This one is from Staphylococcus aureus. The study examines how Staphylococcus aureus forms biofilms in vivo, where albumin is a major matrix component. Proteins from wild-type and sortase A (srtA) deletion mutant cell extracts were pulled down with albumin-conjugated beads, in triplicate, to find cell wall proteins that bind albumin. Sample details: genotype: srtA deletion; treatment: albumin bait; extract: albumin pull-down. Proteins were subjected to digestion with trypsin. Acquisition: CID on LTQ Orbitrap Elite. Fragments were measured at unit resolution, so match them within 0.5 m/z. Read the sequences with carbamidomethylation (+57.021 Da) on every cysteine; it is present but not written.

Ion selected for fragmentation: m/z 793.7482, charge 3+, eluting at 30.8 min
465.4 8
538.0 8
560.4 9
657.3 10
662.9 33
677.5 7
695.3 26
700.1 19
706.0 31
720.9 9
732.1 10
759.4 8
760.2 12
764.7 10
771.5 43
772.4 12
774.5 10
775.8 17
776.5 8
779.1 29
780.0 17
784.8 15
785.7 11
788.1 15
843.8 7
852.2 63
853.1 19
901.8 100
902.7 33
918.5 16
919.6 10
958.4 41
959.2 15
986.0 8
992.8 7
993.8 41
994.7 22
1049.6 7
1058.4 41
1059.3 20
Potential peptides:
- TYEAIVKGENISRPSVPESFR | secure, 99%
Modified residues: none
Theoretical neutral mass: 2378.2230 Da
Mass error: -0.1 ppm
Share of listed intensity explained: 54%
Cleavages seen: 10 of 20
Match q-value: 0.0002
Protein: DNA-directed RNA polymerase subunit beta (rpoB, Q932F8)
Residues: 1109-1129
Measured neutral mass: 2378.223 Da
Fragment ions: y8 at 918.5 | y12²⁺ at 695.3 | y13²⁺ at 759.4 | y15²⁺ at 852.2 | y16²⁺ at 901.8 | y17²⁺ at 958.4 | y18²⁺ at 993.8 | y18³⁺ at 662.9 | y19²⁺ at 1058.4 | y19³⁺ at 706.0 | y20³⁺ at 760.2 | b4 at 465.4 | b6 at 677.5 | b18²⁺ at 986.0 | y8 isotope at 919.6